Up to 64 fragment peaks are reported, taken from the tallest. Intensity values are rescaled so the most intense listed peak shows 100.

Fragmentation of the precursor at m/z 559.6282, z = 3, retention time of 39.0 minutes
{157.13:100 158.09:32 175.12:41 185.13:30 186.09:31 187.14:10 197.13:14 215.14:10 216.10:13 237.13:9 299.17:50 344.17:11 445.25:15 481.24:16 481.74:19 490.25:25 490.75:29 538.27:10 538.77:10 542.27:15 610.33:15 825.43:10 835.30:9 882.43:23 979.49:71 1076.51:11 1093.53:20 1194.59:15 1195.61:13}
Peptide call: ALNAITNPGTNSYK[Carbamidomethyl]R [0.70]
Observed mass: 1675.863 Da
Labelled peaks:
ion	m/z
y1+	175.12
y4+	610.33
y6+	825.43
y7+	882.43
y8+	979.49
y8++	490.25
y9+	1093.53
y10+	1194.59
b2+	185.13
b3+	299.17
y1-NH3+	158.09
y8-H2O++	481.24
y8-NH3++	481.74
y9-NH3+	1076.51
y9-H2O++	538.27
y9-NH3++	538.77
a2+	157.13
int. NA	186.09
int. IT-CO	187.14
int. IT-H2O	197.13
int. IT	215.14
int. TN	216.10
y8++ M+1	490.75

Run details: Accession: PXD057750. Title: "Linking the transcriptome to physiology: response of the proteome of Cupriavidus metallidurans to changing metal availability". Sample: Cupriavidus metallidurans CH34. Experimental condition: medium: Tris-buffered mineral salt medium with sodium gluconate. Proteolytic enzyme: trypsin. Instrument: Orbitrap Exploris 480, HCD.